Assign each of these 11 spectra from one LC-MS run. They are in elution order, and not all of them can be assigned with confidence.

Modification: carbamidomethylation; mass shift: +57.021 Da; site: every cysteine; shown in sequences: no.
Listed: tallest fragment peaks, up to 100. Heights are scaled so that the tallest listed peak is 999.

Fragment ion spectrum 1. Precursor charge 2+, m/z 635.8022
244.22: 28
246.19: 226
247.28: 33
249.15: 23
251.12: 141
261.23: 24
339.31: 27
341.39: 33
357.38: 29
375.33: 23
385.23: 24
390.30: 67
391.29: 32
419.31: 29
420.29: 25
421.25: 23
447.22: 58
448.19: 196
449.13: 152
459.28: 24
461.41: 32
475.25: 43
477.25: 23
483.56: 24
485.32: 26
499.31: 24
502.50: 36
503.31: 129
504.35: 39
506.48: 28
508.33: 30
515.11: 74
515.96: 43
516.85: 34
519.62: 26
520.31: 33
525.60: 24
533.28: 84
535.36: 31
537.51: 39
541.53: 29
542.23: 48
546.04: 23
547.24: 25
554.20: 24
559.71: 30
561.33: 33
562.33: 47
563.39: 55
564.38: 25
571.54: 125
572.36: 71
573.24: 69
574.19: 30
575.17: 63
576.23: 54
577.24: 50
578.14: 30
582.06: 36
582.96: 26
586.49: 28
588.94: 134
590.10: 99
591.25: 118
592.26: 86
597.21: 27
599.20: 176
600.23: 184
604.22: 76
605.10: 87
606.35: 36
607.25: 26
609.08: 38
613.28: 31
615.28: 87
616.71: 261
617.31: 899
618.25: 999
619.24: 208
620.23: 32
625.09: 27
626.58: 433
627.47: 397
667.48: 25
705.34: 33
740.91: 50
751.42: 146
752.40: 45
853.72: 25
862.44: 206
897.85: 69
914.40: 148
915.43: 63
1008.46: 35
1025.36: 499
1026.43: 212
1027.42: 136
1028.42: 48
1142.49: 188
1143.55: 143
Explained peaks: y2 (246.19), y5 (604.22), y6 (751.42), y7 (914.40), y9 (1142.49), b2 (244.22), b4 (520.31), b5 (667.48), b8 (1025.36), b4-NH3 (503.31), b8-NH3 (1008.46), parent-H2O²⁺ (626.58), b4-NH3 13C (504.35), y6 13C (752.40), y7 13C (915.43), b8 13C (1026.43), y9 13C (1143.55)
Peptide: KDIYFNEDAR (0.99)
Error: -7.2 ppm
Intensity explained: 26%
From protein: Chaperonin GroEL (groEL, P0C923)
Specificity: one end was not made by the enzyme

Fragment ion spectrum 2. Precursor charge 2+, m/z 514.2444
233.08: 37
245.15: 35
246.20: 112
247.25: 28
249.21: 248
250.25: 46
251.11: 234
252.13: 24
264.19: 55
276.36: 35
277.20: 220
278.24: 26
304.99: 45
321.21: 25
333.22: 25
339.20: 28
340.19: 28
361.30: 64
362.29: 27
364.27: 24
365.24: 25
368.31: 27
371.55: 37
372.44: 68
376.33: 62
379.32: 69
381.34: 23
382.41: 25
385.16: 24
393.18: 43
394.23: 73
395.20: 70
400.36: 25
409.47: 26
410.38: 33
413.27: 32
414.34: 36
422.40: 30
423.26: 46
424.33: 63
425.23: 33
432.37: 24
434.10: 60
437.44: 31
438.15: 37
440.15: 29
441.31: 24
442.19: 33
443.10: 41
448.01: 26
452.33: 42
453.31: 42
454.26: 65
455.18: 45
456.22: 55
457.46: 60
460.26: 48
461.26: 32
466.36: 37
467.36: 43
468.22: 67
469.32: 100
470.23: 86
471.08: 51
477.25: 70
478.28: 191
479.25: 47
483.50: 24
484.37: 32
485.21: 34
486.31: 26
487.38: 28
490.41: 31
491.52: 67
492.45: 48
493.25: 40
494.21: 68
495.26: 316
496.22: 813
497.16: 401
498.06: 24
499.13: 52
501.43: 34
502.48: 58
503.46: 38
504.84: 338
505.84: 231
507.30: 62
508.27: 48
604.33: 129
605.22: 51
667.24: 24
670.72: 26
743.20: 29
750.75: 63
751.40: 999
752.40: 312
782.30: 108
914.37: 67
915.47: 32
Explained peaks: y2 (246.20), y3 (361.30), y5 (604.33), y6 (751.40), b2 (277.20), b3 (424.33), b6 (782.30), a2 (249.21), parent-H2O²⁺ (504.84), y5 13C (605.22), y6 13C (752.40)
Peptide: IYFNEDAR (0.98)
Error: -2.7 ppm
Intensity explained: 32%
From protein: Chaperonin GroEL (groEL, P0C923)
Specificity: one end was not made by the enzyme

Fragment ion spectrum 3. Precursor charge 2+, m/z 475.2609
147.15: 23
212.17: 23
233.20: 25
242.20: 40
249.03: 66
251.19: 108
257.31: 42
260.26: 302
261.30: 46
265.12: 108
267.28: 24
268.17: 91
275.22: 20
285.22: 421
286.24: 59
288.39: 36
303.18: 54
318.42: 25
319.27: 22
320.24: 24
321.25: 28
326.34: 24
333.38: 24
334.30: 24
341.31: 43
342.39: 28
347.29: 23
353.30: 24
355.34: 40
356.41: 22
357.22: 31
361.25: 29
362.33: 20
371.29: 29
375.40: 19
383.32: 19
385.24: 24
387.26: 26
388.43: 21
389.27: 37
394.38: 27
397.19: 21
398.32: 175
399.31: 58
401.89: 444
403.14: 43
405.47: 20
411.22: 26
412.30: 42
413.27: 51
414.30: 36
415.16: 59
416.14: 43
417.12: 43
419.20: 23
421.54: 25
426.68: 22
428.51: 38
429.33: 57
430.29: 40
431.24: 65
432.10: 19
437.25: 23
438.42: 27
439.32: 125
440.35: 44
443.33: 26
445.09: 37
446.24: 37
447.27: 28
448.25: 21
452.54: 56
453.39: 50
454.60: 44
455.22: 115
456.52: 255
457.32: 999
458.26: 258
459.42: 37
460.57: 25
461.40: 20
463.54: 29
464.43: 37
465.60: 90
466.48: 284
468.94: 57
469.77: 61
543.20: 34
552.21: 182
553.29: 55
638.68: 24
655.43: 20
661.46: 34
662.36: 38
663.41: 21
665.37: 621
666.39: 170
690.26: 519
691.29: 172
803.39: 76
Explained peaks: y1 (147.15), y2 (260.26), y3 (389.27), y4 (552.21), y5 (665.37), y6²⁺ (401.89), b2 (285.22), b3 (398.32), b5 (690.26), b6 (803.39), parent-H2O²⁺ (466.48), b3 13C (399.31), y4 13C (553.29), y5 13C (666.39), b5 13C (691.29)
Peptide: FHIYEIK (0.95)
Error: +0.4 ppm
Intensity explained: 43%
From protein: Enolase (eno, O51312)
Specificity: one end was not made by the enzyme

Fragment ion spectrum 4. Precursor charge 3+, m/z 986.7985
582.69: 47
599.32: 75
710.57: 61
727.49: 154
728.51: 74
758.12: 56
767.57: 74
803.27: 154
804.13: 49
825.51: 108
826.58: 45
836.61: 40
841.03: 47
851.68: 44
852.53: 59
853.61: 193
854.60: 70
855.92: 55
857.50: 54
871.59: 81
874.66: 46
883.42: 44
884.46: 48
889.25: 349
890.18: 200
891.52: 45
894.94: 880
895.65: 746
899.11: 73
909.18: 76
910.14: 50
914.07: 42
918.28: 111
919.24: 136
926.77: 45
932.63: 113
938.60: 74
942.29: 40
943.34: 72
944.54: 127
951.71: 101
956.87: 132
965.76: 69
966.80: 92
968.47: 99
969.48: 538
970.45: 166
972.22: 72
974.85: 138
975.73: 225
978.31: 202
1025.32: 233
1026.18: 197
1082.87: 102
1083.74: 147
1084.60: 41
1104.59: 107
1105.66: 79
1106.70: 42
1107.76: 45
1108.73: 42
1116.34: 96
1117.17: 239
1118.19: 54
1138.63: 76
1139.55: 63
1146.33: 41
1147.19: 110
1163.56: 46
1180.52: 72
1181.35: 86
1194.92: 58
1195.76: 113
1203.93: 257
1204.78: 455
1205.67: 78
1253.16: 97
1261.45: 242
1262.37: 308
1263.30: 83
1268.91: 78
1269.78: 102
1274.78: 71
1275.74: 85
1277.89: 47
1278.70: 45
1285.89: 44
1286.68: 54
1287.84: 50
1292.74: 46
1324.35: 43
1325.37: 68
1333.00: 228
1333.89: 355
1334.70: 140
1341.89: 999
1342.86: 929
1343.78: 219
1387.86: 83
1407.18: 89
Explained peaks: nothing assigned
Peptide: no peptide assigned

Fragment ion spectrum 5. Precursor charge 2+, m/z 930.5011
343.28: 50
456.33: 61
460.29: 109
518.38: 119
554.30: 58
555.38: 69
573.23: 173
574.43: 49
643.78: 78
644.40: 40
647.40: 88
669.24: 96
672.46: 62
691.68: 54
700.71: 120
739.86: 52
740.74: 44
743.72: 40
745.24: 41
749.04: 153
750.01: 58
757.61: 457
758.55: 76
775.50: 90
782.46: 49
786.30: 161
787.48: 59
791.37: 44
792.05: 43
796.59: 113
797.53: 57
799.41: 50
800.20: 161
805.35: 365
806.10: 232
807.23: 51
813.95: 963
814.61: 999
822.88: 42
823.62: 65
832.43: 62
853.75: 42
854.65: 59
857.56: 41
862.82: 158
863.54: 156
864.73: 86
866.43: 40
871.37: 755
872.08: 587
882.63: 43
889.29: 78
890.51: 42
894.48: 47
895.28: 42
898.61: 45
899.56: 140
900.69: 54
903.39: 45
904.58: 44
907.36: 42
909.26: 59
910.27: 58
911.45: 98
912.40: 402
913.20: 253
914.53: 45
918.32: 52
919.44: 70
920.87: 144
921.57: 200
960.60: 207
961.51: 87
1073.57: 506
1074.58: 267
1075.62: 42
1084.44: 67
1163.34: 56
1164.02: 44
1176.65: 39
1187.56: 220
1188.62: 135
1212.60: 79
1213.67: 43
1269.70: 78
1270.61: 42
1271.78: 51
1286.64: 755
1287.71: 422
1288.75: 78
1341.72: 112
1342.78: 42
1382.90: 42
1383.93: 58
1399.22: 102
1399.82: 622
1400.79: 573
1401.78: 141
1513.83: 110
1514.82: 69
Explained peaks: y4 (460.29), y5 (573.23), y6 (672.46), y7 (786.30), y8 (899.56), y10 (1084.44), y11 (1212.60), y12 (1341.72), b4 (518.38), b5 (647.40), b6 (775.50), b7 (889.29), b8 (960.60), b9 (1073.57), b10 (1187.56), b11 (1286.64), b12 (1399.82), b13 (1513.83), b13²⁺ (757.61), b14²⁺ (813.95), y5-H2O (555.38), b11-NH3 (1269.70), b7-H2O or b15²⁺ (871.37), parent-H2O²⁺ (920.87), y5 13C (574.43), y7 13C (787.48), y8 13C (900.69), b8 13C (961.51), b9 13C (1074.58), b10 13C (1188.62), y11 13C (1213.67), b11-NH3 13C (1270.61), b11 13C (1287.71), y12 13C (1342.78), b12 13C (1400.79), b13 13C (1514.82)
Peptide: KEFIEQNALNVINLDV with an M+1 precursor (0.99)
Intensity explained: 54%
From protein: DNA gyrase subunit B (gyrB, P33769)

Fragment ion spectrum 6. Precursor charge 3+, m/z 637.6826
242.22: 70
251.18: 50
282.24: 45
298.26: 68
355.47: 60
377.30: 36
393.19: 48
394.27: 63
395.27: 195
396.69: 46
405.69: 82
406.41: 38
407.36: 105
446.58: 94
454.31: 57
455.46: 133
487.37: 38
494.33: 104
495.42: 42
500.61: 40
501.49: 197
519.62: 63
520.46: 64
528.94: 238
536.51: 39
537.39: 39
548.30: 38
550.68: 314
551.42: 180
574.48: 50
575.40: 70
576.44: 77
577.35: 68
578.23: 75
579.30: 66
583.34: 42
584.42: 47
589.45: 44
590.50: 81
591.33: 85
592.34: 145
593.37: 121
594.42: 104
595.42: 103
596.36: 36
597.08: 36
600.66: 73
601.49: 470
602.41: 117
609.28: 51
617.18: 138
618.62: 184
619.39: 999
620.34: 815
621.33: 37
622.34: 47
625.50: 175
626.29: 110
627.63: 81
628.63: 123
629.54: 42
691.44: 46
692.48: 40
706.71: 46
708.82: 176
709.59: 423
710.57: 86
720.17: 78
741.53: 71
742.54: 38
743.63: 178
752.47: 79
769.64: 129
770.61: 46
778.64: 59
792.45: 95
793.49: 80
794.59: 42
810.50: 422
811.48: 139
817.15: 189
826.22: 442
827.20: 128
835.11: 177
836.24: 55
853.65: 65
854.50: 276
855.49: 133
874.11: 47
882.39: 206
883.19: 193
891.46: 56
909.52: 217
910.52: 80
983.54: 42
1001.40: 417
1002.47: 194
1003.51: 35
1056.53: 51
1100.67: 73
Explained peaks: y3 (407.36), y4 (494.33), y5 (595.42), y7 (810.50), y8 (909.52), y8²⁺ (455.46), y9 (1056.53), y9²⁺ (528.94), y15²⁺ (835.11), b4 (454.31), b7 (741.53), b8 (854.50), b9²⁺ (501.49), b10 (1100.67), b10²⁺ (550.68), b11²⁺ (601.49), b13²⁺ (708.82), b15²⁺ (826.22), b16²⁺ (882.39), y7-H2O (792.45), b9-H2O (983.54), b11-H2O²⁺ (592.34), b14-H2O²⁺ (743.63), b15-H2O²⁺ (817.15), y4 13C (495.42), y5 13C (596.36), b7 13C (742.54), y7 13C (811.48), b8 13C (855.49), y8 13C (910.52)
Peptide: IQLVGDDLFVTNTSFLK with an M+1 precursor (0.99)
Intensity explained: 39%
From protein: Enolase (eno, O51312)

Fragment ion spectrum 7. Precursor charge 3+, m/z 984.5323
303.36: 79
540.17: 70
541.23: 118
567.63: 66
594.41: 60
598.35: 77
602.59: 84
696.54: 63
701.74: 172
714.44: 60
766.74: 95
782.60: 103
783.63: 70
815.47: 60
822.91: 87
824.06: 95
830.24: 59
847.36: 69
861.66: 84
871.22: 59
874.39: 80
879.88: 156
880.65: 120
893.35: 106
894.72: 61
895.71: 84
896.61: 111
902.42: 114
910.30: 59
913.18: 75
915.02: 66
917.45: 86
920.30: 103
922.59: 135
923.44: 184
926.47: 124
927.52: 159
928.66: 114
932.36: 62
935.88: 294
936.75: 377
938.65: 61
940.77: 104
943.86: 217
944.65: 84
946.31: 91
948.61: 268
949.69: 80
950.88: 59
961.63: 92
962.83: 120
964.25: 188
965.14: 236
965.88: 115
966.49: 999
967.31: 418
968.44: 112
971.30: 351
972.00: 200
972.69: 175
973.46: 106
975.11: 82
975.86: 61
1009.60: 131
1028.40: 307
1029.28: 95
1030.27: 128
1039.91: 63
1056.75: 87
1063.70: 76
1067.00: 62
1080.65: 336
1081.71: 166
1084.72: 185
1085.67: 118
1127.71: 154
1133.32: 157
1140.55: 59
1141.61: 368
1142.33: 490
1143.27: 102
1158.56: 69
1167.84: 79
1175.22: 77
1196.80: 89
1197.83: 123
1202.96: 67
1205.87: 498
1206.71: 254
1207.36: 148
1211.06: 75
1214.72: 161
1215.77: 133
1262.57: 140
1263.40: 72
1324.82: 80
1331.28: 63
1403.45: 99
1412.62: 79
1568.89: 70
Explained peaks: y2 (303.36), y5 (602.59), y8 (943.86), y9 (1056.75), y10 (1127.71), y11 (1214.72), y18²⁺ (971.30), y19²⁺ (1028.40), y20²⁺ (1084.72), y21²⁺ (1141.61), y22²⁺ (1205.87), y23²⁺ (1262.57), b8 (896.61), b9 (1009.60), b10 (1080.65), b22²⁺ (1175.22), b23²⁺ (1211.06), b25²⁺ (1324.82), y11-NH3 (1197.83), b10-NH3 (1063.70), b10²⁺ or b5 (541.23), y6 or b13-H2O²⁺ (701.74), b26³⁺ or y17²⁺ (935.88), y11-H2O or y22-H2O²⁺ (1196.80), b10 13C (1081.71), y11 13C (1215.77)
Peptide: AIENIKNIIAPELEGMSALNQVAIDRK with an M+1 precursor (0.55) / AIENIKN[Deamidated]IIAPELEGMSALNQVAIDRK (0.15) / AIEN[Deamidated]IKNIIAPELEGMSALNQVAIDRK (0.10) / AIENIKNIIAPELEGMSALNQ[Deamidated]VAIDRK (0.05)
The extra dalton could be deamidation or an isotope peak.
From protein: Enolase (eno, O51312)

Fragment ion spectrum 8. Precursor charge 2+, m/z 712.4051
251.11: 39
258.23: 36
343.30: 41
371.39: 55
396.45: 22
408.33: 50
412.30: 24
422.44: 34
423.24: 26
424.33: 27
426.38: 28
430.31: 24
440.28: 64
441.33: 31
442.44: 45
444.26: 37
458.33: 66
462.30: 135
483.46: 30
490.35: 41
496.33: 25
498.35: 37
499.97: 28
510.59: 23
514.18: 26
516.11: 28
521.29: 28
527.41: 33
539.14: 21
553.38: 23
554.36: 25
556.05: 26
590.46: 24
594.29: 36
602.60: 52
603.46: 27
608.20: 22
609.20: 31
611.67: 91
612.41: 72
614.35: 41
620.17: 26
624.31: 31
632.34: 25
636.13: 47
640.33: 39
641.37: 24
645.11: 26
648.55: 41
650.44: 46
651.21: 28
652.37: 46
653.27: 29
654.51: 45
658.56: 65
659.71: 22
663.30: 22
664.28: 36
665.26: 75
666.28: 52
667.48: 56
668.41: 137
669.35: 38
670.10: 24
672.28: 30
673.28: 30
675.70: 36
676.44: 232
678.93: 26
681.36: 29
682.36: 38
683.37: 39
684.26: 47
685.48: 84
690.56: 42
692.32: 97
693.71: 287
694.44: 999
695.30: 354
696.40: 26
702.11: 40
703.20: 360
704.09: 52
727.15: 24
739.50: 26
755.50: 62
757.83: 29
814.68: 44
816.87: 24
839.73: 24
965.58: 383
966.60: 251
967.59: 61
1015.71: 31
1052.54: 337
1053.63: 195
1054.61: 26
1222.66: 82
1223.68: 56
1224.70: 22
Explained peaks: y4 (408.33), y5 (521.29), y7 (755.50), y9 (965.58), y10 (1052.54), y12 (1222.66), y12²⁺ (611.67), b3 (258.23), b5 (458.33), b7 (668.41), b8 (739.50), b5-H2O (440.28), b7-H2O (650.44), a4 (343.30), a5 (430.31), parent-H2O²⁺ (703.20), b7 13C (669.35), y9 13C (966.60), y10 13C (1053.63), y12 13C (1223.68)
Peptide: SLGLSPLAYIGGFK with an M+1 precursor (0.99)
Intensity explained: 33%
From protein: Acetyl-CoA acetyltransferases subfamily (BB_0109, O51136)

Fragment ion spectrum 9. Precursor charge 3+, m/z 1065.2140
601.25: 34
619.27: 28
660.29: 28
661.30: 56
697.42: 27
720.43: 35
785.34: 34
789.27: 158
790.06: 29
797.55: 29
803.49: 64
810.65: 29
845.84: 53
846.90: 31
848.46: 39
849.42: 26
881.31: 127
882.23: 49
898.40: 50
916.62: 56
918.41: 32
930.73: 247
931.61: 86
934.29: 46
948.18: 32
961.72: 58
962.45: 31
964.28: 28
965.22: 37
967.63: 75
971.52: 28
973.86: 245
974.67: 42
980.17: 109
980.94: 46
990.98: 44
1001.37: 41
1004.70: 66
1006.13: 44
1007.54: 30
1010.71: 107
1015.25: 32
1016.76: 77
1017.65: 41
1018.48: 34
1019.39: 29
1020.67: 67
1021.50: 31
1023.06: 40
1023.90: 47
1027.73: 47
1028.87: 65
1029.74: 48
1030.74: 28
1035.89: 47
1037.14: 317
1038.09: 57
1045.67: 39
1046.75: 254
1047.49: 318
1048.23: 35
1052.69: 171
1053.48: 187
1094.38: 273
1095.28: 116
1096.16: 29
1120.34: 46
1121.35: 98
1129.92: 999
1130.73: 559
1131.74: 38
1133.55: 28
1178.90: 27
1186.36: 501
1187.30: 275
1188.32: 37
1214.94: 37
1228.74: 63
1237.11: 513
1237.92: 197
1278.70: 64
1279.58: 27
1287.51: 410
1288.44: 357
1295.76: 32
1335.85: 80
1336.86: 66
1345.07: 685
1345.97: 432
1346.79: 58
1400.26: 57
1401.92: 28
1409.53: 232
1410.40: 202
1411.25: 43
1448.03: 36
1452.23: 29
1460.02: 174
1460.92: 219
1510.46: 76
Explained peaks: y15²⁺ (789.27), y17²⁺ (881.31), y21²⁺ (1094.38), y22²⁺ (1129.92), y23²⁺ (1186.36), y24²⁺ (1237.11), y25²⁺ (1287.51), y26²⁺ (1345.07), y27²⁺ (1409.53), y28²⁺ (1460.02), y28³⁺ (973.86), b6 (619.27), y22-H2O²⁺ (1121.35), y20²⁺ or b21²⁺ (1037.14)
Peptide: SGETEDTTIADLVVALGTGQ[Deamidated]IKTGSLSRTDR with an M+1 precursor (0.90)
Intensity explained: 41%
From protein: Enolase (eno, O51312)

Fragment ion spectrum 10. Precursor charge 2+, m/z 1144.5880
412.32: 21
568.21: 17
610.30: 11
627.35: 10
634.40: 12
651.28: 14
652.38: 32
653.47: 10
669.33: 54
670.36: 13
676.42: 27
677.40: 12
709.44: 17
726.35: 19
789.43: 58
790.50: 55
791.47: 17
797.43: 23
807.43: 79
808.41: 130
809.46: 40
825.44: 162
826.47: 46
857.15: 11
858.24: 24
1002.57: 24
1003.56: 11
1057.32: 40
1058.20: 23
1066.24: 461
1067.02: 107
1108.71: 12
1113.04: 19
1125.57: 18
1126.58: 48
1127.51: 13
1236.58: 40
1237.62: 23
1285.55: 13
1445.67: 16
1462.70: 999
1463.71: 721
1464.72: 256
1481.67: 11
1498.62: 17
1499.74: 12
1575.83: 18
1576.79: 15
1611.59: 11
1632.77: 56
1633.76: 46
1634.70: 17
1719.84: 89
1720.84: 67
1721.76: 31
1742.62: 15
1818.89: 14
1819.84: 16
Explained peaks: y5 (676.42), y6 (789.43), y8 (1002.57), y10 (1236.58), y12 (1462.70), y14 (1632.77), y15 (1719.84), y19²⁺ (1066.24), b9 (825.44), b9-H2O (807.43), b9-NH3 (808.41), a9 (797.43), y5 13C (677.40), b9-NH3 13C (809.46), b9 13C (826.47), y8 13C (1003.56), y10 13C (1237.62), y12 13C (1463.71), y14 13C (1633.76), y15 13C (1720.84)
Peptide: GVPTNVSGIPESFNVLMQELR with an M+1 precursor (0.98)
Intensity explained: 74%
From protein: DNA-directed RNA polymerase subunit beta (rpoB, Q59191)

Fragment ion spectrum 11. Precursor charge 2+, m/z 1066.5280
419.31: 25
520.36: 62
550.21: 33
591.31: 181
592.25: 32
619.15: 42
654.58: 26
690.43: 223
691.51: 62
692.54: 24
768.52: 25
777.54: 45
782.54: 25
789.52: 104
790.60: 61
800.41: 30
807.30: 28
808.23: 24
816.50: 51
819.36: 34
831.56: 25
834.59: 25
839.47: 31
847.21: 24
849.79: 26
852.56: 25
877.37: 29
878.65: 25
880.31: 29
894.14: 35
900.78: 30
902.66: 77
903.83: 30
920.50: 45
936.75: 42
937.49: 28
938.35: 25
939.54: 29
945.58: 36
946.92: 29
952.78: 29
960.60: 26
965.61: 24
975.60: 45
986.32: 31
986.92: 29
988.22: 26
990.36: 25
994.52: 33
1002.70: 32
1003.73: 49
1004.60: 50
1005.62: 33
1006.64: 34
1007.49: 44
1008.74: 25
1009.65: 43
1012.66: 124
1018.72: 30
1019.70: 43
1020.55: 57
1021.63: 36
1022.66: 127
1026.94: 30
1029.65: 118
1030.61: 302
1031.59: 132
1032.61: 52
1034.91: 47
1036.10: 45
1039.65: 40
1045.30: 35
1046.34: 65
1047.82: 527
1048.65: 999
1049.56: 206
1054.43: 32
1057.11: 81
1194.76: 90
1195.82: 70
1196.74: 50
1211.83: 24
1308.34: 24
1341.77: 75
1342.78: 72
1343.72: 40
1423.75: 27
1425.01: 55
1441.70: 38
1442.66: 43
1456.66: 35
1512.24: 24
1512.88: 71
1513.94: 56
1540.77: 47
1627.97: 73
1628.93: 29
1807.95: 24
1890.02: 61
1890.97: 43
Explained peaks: y3 (419.31), y4 (520.36), y6 (690.43), y7 (789.52), y8 (902.66), y10 (1194.76), y11 (1341.77), y13 (1512.88), y14 (1627.97), y16 (1890.02), y16²⁺ (945.58), b8 (937.49), b12 (1441.70), b13 (1540.77), b8-NH3 (920.50), b12-H2O (1423.75), b16-H2O (1807.95), y5 or a5 (591.31), parent-H2O²⁺ (1057.11), y6 13C (691.51), y7 13C (790.60), y8 13C (903.83), y10 13C (1195.82), y13 13C (1513.94), y14 13C (1628.93), y16 13C (1890.97)
Peptide: IQDFDGNFYELVVATIMR with an M+1 precursor (0.99)
Intensity explained: 26%
From protein: DNA-directed RNA polymerase, omega subunit (rpoZ, O51760)

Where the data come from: Sample origin: Borreliella burgdorferi. Conditions of this sample: run type: fraction series; strain: B31-5A4; material: cell lysate; medium: BSK-II medium; extract: glycerol gradient 10-40% fraction; fraction: fraction 5. Digestion was done with trypsin. MS/MS on LTQ Orbitrap Velos, fragmentation by CID. The fragment scans are low resolution (about ±0.5 m/z).